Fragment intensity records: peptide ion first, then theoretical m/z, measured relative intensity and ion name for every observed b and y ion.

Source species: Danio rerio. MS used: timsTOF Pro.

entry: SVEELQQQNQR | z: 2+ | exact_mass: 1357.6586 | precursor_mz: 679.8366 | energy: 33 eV
m/z|Int.|label
303.1775|47|y2
316.1503|61|b3
417.2205|31|y3
445.1929|53|b4
545.2791|43|y4
558.2770|50|b5
673.3376|100|y5
686.3356|37|b6
801.3962|52|y6
814.3941|52|b7
914.4803|18|y7
942.4527|55|b8
1043.5228|9|y8
1056.4956|10|b9
1172.5654|19|y9
1184.5542|10|b10

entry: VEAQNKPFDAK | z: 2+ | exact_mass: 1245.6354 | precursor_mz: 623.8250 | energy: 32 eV
m/z|Int.|label
218.1499|27|y2
229.1183|51|b2
300.1554|60|b3
333.1768|14|y3
428.2140|12|b4
480.2453|34|y4
542.2569|57|b5
577.2980|100|y5
670.3519|26|b6
705.3930|44|y6
819.4359|88|y7
914.4730|20|b8
947.4945|52|y8
1018.5316|54|y9
1029.5000|25|b9
1147.5742|11|y10

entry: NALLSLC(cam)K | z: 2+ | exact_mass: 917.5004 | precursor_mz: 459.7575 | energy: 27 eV
m/z|Int.|label
186.0873|6|b2
299.1714|32|b3
307.1435|100|y2
420.2275|31|y3
507.2596|59|y4
620.3436|39|y5
733.4277|39|y6
804.4648|17|y7

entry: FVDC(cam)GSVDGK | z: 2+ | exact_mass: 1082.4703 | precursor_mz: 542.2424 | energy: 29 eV
m/z|Int.|label
247.1441|47|b2
319.1612|40|y3
362.1711|43|b3
418.2296|100|y4
505.2617|23|y5
562.2831|54|y6
579.2231|11|b5
722.3138|80|y7
837.3407|94|y8
936.4091|46|y9

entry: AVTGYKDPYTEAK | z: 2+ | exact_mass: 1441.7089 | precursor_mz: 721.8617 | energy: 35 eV
m/z|Int.|label
329.1819|41|b4
347.1925|33|y3
448.2402|42|y4
492.2453|52|b5
611.3035|44|y5
620.3402|12|b6
708.3563|100|y6
735.3672|33|b7
823.3832|25|y7
951.4782|13|y8
995.4833|26|b9
1272.6107|15|y11

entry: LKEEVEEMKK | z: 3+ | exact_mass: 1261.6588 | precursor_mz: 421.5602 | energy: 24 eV
m/z|Int.|label
242.1863|37|b2
275.2078|34|y2
332.6703|84|y5(2+)
371.2289|14|b3
382.2046|60|y6(2+)
406.2483|100|y3
446.7259|38|y7(2+)
500.2715|73|b4
511.2472|58|y8(2+)
535.2908|87|y4
575.2946|32|y9(2+)
599.3399|37|b5
664.3334|24|y5
763.4019|10|y6
892.4445|11|y7

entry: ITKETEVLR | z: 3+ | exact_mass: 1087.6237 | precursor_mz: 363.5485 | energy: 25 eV
m/z|Int.|label
288.2030|57|y2
387.2714|93|y3
437.7533|70|y7(2+)
516.3140|46|y4
573.3243|40|b5
617.3617|46|y5
702.3668|36|b6
746.4043|100|y6

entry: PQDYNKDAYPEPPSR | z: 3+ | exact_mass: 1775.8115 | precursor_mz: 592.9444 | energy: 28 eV
m/z|Int.|label
226.1186|52|b2
228.6319|63|y4(2+)
341.1456|31|b3
341.6796|47|y6(2+)
359.2037|26|y3
431.1905|41|b7(2+)
456.2565|100|y4
466.7090|31|b8(2+)
504.2089|18|b4
585.2991|12|y5
596.7671|44|b10(2+)
618.2518|54|b5
637.3122|58|y11(2+)
682.3519|54|y6
776.3574|41|y13(2+)
845.4152|9|y7
932.4108|20|b8
1095.4741|24|b9

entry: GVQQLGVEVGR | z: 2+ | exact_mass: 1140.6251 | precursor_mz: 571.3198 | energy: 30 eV
m/z|Int.|label
232.1404|16|y2
285.1557|8|b3
331.2088|14|y3
413.2143|18|b4
460.2514|42|y4
526.2984|17|b5
559.3198|26|y5
583.3198|11|b6
616.3413|100|y6
682.3882|3|b7
729.4254|27|y7
857.4839|28|y8
910.4993|11|b9
967.5208|5|b10
985.5425|6|y9

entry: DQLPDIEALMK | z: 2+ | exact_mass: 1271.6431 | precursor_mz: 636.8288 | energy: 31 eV
m/z|Int.|label
244.0928|100|b2
278.1533|20|y2
357.1768|58|b3
391.2374|12|y3
462.2745|24|y4
591.3171|33|y5
682.3406|19|b6
704.4011|33|y6
819.4280|39|y7
882.4203|6|b8
916.4808|44|y8
995.5044|31|b9
1029.5649|16|y9

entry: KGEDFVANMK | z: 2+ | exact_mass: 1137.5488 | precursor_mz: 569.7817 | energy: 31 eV
m/z|Int.|label
278.1533|5|y2
315.1663|17|b3
392.1962|84|y3
430.1932|27|b4
463.2333|100|y4
562.3018|57|y5
577.2617|78|b5
676.3301|68|b6
709.3702|73|y6
747.3672|86|b7
824.3971|20|y7
861.4101|24|b8
953.4397|33|y8
992.4506|19|b9
1010.4612|78|y9

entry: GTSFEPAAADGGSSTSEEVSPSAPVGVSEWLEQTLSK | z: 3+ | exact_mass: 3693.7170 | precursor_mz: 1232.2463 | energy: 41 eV
m/z|Int.|label
522.2195|100|b5
567.2955|17|y9(2+)
576.3351|59|y5
705.3777|15|y6
761.3464|19|b8
786.9171|97|y14(2+)
818.4618|78|y7
832.3835|39|b9
914.4780|71|y17(2+)
957.9940|66|y18(2+)
1007.5282|59|y19(2+)
1133.5837|31|y9
1148.4855|61|b13
1374.6642|42|y27(2+)

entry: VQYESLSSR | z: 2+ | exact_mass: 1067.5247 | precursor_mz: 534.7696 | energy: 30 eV
m/z|Int.|label
228.1343|38|b2
262.1510|27|y2
349.1830|42|y3
391.1976|38|b3
462.2671|28|y4
520.2402|42|b4
549.2991|77|y5
678.3417|100|y6
841.4050|75|y7
969.4636|18|y8

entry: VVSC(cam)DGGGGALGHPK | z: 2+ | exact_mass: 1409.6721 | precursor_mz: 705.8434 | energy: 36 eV
m/z|Int.|label
244.1656|61|y2
286.1761|16|b3
381.2245|68|y3
438.2459|98|y4
446.2068|32|b4
551.3300|55|y5
561.2337|69|b5
618.2552|32|b6
679.3886|53|y7
732.2981|16|b8
736.4100|66|y8
793.4315|71|y9
850.4530|18|y10
860.3567|15|b10
965.4799|87|y11
1030.4623|15|b12
1125.5106|15|y12
1167.5211|15|b13
1212.5426|100|y13